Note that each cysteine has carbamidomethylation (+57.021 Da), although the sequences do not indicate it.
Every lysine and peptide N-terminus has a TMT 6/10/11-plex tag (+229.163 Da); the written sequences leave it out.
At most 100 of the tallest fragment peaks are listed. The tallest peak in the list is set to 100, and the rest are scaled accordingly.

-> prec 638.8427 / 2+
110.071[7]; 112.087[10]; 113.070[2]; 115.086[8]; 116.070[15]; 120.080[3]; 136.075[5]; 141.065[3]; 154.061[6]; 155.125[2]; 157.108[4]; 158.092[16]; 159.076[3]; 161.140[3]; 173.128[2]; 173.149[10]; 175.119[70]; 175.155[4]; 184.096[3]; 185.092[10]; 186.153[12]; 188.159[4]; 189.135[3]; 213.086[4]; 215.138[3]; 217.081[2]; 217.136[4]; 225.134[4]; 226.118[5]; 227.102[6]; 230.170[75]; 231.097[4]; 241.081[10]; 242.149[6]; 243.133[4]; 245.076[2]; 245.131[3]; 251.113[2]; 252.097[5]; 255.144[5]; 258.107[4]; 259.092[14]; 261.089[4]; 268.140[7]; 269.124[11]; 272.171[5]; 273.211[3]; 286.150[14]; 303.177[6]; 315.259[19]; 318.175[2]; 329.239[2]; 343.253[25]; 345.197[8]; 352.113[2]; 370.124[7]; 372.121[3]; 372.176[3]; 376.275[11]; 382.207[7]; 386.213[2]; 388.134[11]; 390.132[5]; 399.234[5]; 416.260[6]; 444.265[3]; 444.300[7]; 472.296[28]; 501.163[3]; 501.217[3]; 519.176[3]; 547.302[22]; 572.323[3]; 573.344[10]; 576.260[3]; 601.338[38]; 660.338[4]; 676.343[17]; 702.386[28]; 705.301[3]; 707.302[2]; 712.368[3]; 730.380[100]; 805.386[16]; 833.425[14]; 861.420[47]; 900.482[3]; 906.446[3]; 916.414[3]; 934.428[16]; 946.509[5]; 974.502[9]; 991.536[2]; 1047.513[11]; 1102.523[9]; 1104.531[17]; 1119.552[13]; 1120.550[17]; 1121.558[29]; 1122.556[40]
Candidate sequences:
1. LQ(deam)EEMLQR | firm
Modifications: deamidation on Q2 | Elemental formula: C51[13C]4H94N13[15N]O18S | Calculated mass: 1275.6696 Da | Mass error: +1.0 ppm | Intensity explained: 64% | Protein: Vimentin (VIM, P08670) | Position in protein: 189-196 | Observed mass: 1275.671 Da | Residues whose order the peaks leave open: none
Peaks accounted for:
112.087,imm(R-NH3)
157.108,y(1)-H2O
158.092,y(1)-NH3
175.119,y(1)
217.136,int ML-CO
230.170,whole tag
231.097,int Q(deam)E-CO
241.081,int Q(deam)E-H2O
242.149,int LQ
245.131,int ML
259.092,int Q(deam)E
261.089,int EM
286.150,y(2)-NH3
303.177,y(2)
315.259,a(1)
343.253,b(1)
370.124,int Q(deam)EE-H2O
372.121,int EEM-H2O
388.134,int Q(deam)EE
390.132,int EEM
399.234,y(3)-NH3
416.260,y(3)
444.300,a(2)
472.296,b(2)
519.176,int Q(deam)EEM
547.302,y(4)
573.344,a(3)
601.338,b(3)
676.343,y(5)
702.386,a(4)
712.368,b(4)-H2O
730.380,b(4)
805.386,y(6)
833.425,a(5)
861.420,b(5)
916.414,y(7)-H2O
934.428,y(7)
946.509,a(6)
974.502,b(6)

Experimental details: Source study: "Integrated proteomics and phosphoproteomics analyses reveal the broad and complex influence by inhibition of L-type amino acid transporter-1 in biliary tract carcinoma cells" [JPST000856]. Source species: Homo sapiens. Recorded for this sample: strain: HuCCT1; material: biliary tract cancer cells; extract: whole proteome. Proteolysis was carried out with trypsin. The instrument in this experiment was Q Exactive.